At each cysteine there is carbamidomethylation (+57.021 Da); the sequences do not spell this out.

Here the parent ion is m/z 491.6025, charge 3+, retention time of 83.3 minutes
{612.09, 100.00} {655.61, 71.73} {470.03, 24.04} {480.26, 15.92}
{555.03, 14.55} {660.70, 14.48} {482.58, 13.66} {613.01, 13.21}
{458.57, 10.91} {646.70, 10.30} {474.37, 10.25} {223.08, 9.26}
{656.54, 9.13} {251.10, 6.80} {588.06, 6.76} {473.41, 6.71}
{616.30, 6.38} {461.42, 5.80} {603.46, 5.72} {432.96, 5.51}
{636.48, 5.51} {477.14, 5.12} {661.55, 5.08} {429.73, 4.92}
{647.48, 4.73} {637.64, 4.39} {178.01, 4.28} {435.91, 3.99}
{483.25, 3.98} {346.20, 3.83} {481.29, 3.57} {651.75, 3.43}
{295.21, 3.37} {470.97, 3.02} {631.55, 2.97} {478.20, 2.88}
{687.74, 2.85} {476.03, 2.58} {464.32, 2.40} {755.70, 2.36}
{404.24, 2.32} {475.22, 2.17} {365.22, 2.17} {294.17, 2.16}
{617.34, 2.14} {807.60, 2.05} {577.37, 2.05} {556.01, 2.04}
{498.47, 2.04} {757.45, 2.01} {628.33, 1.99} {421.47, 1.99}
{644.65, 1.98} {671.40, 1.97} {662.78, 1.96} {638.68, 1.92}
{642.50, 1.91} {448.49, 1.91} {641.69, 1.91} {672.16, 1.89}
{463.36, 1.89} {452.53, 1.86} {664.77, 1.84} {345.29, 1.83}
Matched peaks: {"223.08": "a2", "251.10": "b2", "365.22": "b3", "432.96": "y7^2+", "498.47": "y8^2+", "555.03": "y9^2+", "612.09": "y10^2+", "646.70": "y11-18^2+ or y11-17^2+", "655.61": "y11^2+"}
What it could be:
* YSNLMILRTFSK [almost certain, 99%]
Mods: none; Chemical formula: C67H109N17O18S; Calculated mass: 1471.7857 Da; Precursor error: -0.0 ppm; Bonds covered: 5 of 11; Neutral mass: 1471.786 Da

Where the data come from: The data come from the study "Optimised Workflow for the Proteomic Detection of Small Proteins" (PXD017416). Organism(s): Bacillus subtilis subsp. subtilis str. 168. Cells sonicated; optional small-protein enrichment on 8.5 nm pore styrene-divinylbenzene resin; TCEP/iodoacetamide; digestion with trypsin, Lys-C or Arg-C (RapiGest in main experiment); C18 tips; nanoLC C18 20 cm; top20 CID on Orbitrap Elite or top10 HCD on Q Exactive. Sample details: strain: 168 trp+; material: cells; extract: Lys-C digest; method: LTQ Orbitrap Elite, CID. enzyme=trypsin. These are CID spectra. Fragment m/z values are accurate only to about 0.5.